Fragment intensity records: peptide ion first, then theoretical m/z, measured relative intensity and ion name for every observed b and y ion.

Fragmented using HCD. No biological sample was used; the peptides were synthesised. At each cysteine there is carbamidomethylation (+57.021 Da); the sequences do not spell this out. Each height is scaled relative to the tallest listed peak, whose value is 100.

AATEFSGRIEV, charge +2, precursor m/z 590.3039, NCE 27
118.086   7 y1
143.081   17 b2
244.129   20 b3
247.129   5 y2
360.213   2 y3
373.172   11 b4
404.222   5 y7 2+
410.701   4 b8 2+
468.743   1 y8 2+
516.314   2 y4
519.267   14 y9 2+
520.240   5 b5
531.764   5 b10 2+
573.336   28 y5
607.272   2 b6
660.367   66 y6
807.436   100 y7
820.395   7 b8
933.479   9 b9
936.479   29 y8
1037.526   17 y9
1062.521   6 b10
1108.563   1 y10

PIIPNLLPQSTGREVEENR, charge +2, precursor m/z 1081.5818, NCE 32
175.119   17 y1
211.144   48 b2
289.162   28 y2
324.228   14 b3
418.204   11 y3
648.408   7 b6
701.339   16 y12 2+
761.492   10 b7
814.424   6 y14 2+
919.971   100 y16 2+
976.513   20 y17 2+
1033.055   9 y18 2+
1401.672   14 y12
1744.959   10 b16
1838.936   9 y16
1874.002   11 b17
1988.045   7 b18

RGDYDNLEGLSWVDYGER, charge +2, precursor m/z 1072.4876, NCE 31
175.119   25 y1
329.157   32 b3
524.246   100 y4
607.247   50 b5
639.273   4 y5
721.290   4 b6
963.417   11 b8
1011.453   4 y8
1133.522   4 b10
1181.559   14 y10
1220.554   7 b11
1505.702   4 b13
1537.728   21 y13
1620.729   39 b14
1815.818   7 y15

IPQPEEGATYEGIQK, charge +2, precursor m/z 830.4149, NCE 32
147.113   11 y1
211.144   20 b2
275.171   17 y2
339.203   23 b3
388.255   4 y3
436.255   1 b4
445.277   24 y4
565.298   2 b5
574.320   11 y5
661.317   38 y12 2+
694.341   4 b6
725.346   3 y13 2+
737.383   13 y6
773.873   21 y14 2+
822.399   5 b8
838.430   15 y7
909.468   6 y8
923.447   4 b9
966.489   22 y9
1086.510   3 b10
1095.532   14 y10
1215.553   2 b11
1224.574   7 y11
1272.574   8 b12
1321.627   100 y12
1385.658   3 b13
1449.686   4 y13
1546.738   2 y14

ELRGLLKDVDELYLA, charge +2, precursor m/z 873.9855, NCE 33
203.139   23 y2
243.134   13 b2
366.202   10 y3
399.235   17 b3
405.763   4 b7 2+
456.257   4 b4
463.277   21 b8 2+
512.811   18 b9 2+
569.341   32 b5
570.325   54 b10 2+
634.846   34 b11 2+
682.425   100 b6
691.388   58 b12 2+
772.920   53 b13 2+
810.520   37 b7
829.462   17 b14 2+
925.547   56 b8
1024.615   25 b9
1139.642   34 b10
1268.684   26 b11
1381.769   20 b12
1544.832   9 b13

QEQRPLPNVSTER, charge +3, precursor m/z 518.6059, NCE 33
175.119   23 y1
258.108   4 b2
271.638   2 b4 2+
304.162   4 y2
320.164   2 b5 2+
353.180   2 y6 2+
376.706   3 b6 2+
401.706   25 y7 2+
405.209   25 y3
425.233   2 b7 2+
482.254   2 b8 2+
492.241   100 y4
542.268   3 b4
584.825   10 y10 2+
591.310   37 y5
639.321   1 b5
648.855   45 y11 2+
690.349   2 b12 2+
705.353   41 y6
713.376   21 y12 2+
752.405   15 b6
802.405   51 y7
915.489   2 y8
963.501   5 b8
1012.542   7 y9

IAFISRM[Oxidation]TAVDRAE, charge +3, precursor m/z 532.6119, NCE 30
148.060   6 y1
185.128   22 b2
332.197   5 b3
375.199   6 y3
490.226   4 y4
504.271   1 b9 2+
532.313   28 b5
576.277   30 y10 2+
589.294   9 y5
632.819   27 y11 2+
660.331   4 y6
706.354   100 y12 2+
741.872   62 y13 2+
761.379   2 y7

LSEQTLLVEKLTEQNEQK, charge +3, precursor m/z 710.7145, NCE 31
147.113   20 y1
201.123   42 b2
275.171   20 y2
330.166   6 b3
404.214   5 y3
458.225   4 b4
495.249   4 y8 2+
518.257   15 y4
571.327   4 b10 2+
623.817   21 y10 2+
646.315   23 y5
672.356   11 b6
673.352   43 y11 2+
729.894   60 y12 2+
775.358   28 y6
786.436   32 y13 2+
836.959   75 y14 2+
876.406   64 y7
884.509   4 b8
900.989   36 y15 2+
965.510   51 y16 2+
989.490   50 y8
1009.026   100 y17 2+
1117.585   31 y9
1246.627   34 y10
1345.696   34 y11
1458.780   13 y12

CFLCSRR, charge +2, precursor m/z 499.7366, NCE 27
175.119   100 y1
308.106   86 b2
346.187   11 y5 2+
419.721   27 y6 2+
421.190   41 b3
578.283   27 y4
691.367   16 y5
824.354   61 b6

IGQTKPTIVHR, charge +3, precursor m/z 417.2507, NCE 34
156.593   1 y2 2+
171.113   6 b2
175.119   17 y1
206.127   2 y3 2+
299.171   1 b3
312.178   11 y2
313.187   2 b6 2+
361.719   8 y6 2+
411.246   16 y3
425.767   5 y7 2+
476.290   2 y8 2+
524.330   7 y4
568.830   15 y10 2+
625.367   8 b6
722.431   100 y6
726.414   2 b7
850.526   7 y7
951.573   9 y8

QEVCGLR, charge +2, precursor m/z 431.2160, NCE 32
175.119   25 y1
253.131   5 y4 2+
258.108   5 b2
288.203   4 y2
345.224   44 y3
357.177   4 b3
505.255   100 y4
604.324   73 y5
733.366   15 y6

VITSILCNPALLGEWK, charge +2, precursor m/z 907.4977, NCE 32
147.113   7 y1
213.160   63 b2
314.207   23 b3
333.192   34 y2
401.239   23 b4
462.235   4 y3
514.324   17 b5
519.256   64 y4
627.408   5 b6
632.340   49 y5
650.840   2 y11 2+
745.424   27 y6
816.461   7 y7
913.514   100 y8
1027.557   46 y9
1187.588   87 y10
1300.672   89 y11
1413.756   13 y12
1500.788   16 y13
1601.836   21 y14

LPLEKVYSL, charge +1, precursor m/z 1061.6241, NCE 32
211.144   27 b2
324.228   16 b3
382.197   3 y3
453.271   49 b4
581.366   58 b5
609.361   18 y5
680.434   100 b6
738.403   9 y6
843.497   46 b7
930.529   18 b8
948.540   10 y8

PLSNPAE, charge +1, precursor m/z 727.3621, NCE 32
211.144   29 b2
219.098   4 y2
298.176   23 b3
316.150   100 y3
412.219   60 b4
430.193   16 y4
509.272   11 b5
580.309   8 b6